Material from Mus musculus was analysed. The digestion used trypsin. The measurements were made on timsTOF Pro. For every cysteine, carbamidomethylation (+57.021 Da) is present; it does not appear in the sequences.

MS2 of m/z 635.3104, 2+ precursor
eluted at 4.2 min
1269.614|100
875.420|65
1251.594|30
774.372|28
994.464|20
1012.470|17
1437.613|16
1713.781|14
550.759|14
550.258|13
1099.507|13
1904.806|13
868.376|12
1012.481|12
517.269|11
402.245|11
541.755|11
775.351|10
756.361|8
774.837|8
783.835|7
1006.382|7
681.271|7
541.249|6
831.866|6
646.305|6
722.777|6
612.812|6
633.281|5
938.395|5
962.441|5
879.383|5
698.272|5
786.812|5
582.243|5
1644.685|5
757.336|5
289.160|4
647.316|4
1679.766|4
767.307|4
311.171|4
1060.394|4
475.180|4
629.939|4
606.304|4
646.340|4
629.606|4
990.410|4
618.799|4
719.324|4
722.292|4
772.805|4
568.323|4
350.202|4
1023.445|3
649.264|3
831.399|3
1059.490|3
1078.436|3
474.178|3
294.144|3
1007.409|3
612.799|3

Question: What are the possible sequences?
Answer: AVSHTQEDLNR, 0.99

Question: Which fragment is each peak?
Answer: {"p": 1269.614, "y7": 875.420, "y6": 774.372, "y8-18": 994.464, "y9^2+ isotope": 550.759, "y9^2+": 550.258, "y9": 1099.507, "b8": 868.376, "y8": 1012.481, "y4": 517.269, "y3": 402.245, "y6-18": 756.361, "y9-18^2+": 541.249, "y6-17": 757.336, "y2": 289.160, "b6-18": 606.304, "internal-TQED": 474.178}

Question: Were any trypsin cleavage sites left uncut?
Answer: Count: 0.

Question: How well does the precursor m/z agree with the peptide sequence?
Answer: Theory gives m/z 635.3127; the error is then -3.7 ppm.